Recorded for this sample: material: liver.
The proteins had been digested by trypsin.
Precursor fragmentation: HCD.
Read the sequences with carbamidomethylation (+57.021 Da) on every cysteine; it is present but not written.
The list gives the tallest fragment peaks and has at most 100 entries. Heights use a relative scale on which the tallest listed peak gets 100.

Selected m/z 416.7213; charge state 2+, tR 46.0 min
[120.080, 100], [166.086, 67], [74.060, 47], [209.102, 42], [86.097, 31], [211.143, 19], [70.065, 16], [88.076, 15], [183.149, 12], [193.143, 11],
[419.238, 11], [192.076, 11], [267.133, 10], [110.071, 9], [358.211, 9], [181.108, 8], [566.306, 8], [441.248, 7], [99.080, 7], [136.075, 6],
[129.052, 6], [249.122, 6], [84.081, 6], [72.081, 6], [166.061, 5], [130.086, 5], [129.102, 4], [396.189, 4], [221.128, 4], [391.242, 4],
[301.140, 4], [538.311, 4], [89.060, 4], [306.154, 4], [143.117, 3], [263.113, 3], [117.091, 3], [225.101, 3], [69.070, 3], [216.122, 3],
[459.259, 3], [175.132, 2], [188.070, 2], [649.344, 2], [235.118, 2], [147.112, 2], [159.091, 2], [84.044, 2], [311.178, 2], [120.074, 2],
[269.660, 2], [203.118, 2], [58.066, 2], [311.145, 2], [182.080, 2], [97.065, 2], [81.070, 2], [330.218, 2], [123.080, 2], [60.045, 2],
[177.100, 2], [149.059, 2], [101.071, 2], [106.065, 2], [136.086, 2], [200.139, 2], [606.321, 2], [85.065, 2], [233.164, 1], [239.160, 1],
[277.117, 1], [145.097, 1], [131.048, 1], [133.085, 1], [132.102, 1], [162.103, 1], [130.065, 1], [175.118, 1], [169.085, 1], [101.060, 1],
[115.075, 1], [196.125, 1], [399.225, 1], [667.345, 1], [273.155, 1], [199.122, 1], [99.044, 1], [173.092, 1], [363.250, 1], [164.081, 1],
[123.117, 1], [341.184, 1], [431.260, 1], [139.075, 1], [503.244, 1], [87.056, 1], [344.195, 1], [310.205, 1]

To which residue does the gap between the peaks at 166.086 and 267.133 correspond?
The gap comes to 101.047. The residue that fits is threonine (T), residue mass 101.048.

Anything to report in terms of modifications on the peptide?
No, none.

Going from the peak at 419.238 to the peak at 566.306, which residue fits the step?
A residue mass of 147.068, that of phenylalanine (F), matches the observed gap of 147.068.

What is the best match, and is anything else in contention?
AHPLFTF (very likely, 90%)

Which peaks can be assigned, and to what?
{"immonium F": 120.080, "y1+": 166.086, "immonium T": 74.060, "b2+": 209.102, "immonium L/I": 86.097, "int(PL)": 211.143, "immonium P": 70.065, "int(PL-CO)": 183.149, "b4+": 419.238, "y2+": 267.133, "immonium H": 110.071, "int(PLF)": 358.211, "a2+": 181.108, "b5+": 566.306, "y2-H2O+": 249.122, "y3-H2O+": 396.189, "a4+": 391.242, "a5+": 538.311, "b3+": 306.154, "int(PLFT)": 459.259, "b6-H2O+": 649.344, "int(HP)": 235.118, "y5-H2O+": 606.321}

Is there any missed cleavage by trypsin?
No missed sites.

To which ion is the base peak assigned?
m/z 120.080 represents immonium F, namely the immonium ion of phenylalanine.